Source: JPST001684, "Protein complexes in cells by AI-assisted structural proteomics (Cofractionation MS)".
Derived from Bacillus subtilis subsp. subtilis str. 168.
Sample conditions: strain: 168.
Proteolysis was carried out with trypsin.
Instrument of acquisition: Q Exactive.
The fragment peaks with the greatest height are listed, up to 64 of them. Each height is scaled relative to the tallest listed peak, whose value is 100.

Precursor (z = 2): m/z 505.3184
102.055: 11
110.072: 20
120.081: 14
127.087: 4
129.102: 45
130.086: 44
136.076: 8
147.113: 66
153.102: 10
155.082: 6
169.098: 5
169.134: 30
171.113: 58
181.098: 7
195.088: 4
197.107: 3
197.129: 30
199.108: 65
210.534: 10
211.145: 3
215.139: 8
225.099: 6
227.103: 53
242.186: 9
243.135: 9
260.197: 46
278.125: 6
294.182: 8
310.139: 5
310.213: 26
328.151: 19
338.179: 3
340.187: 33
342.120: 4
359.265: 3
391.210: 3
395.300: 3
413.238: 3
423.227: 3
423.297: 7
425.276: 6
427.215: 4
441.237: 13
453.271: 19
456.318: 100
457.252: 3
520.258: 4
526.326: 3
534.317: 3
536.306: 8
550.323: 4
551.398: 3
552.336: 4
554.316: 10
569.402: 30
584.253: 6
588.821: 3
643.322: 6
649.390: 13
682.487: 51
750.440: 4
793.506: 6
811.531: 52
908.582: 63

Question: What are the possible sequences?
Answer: TPELLPVLK 99%

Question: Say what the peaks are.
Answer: 102.055: Imm-E, 129.102: y1-H2O, 130.086: y1-NH3, 147.113: y1, 169.134: int. PV-CO, 171.113: a2, 181.098: b2-H2O, 197.129: int. PV, 199.108: b2, 211.145: int. LP, 215.139: int. EL-CO, 227.103: int. PE, 242.186: y2-H2O, 243.135: int. EL, 260.197: y2, 310.139: b3-H2O, 310.213: int. LPV, 328.151: b3, 340.187: int. PEL, 359.265: y3, 413.238: a4, 423.227: b4-H2O, 423.297: int. LLPV, 441.237: b4, 453.271: int. PELL, 456.318: y4, 526.326: a5, 536.306: b5-H2O, 550.323: int. PELLP, 554.316: b5, 569.402: y5, 649.390: int. PELLPV, 682.487: y6, 750.440: b7, 811.531: y7, 908.582: y8

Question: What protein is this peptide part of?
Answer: Protein YloV (yloV, O34751), residues 172 to 180.

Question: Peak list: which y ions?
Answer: y1, y2, y3, y4, y5, y6, y7 and y8.

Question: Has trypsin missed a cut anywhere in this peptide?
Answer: Missed sites: 0.

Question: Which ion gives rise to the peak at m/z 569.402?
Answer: m/z 569.402: y5, the last 5 residues (LPVLK), charge 1+.